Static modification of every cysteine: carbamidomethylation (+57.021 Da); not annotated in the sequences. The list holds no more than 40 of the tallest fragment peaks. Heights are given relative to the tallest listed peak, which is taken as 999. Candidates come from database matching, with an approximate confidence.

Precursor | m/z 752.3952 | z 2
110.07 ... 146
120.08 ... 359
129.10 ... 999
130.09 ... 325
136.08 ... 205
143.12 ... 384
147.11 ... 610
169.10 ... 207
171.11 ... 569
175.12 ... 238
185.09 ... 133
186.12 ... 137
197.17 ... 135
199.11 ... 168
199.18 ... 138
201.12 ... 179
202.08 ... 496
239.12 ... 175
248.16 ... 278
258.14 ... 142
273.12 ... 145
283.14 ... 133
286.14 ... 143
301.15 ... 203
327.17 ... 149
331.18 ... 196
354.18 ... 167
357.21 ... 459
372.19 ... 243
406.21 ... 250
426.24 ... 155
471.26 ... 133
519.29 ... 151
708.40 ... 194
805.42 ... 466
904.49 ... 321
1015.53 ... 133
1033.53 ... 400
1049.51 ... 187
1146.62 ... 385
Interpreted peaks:
| m/z | ion |
|---|---|
| 147.11 | y1 |
| 406.21 | y3 |
| 519.29 | y4 |
| 805.42 | y7 |
| 904.49 | y8 |
| 1033.53 | y9 |
| 171.11 | b2 |
| 258.14 | b3 |
| 372.19 | b4 |
| 471.26 | b5 |
| 129.10 | y1-H2O |
| 130.09 | y1-NH3 |
| 331.18 | y2-H2O |
| 354.18 | b4-H2O |
| 143.12 | a2 |
| 202.08 | SN internal |
| 273.12 | ASN internal |
| 283.14 | SNV-H2O internal |
| 286.14 | EVG internal |
| 301.15 | SNV internal |
Assignment: VASNVEVGTQLGW[+15.9949]K
Certainty: 0.75

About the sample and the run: The study covers Caenorhabditis elegans and Homo sapiens. Proteins were cut into peptides with trypsin. How were the spectra acquired? On Q Exactive HF, using HCD.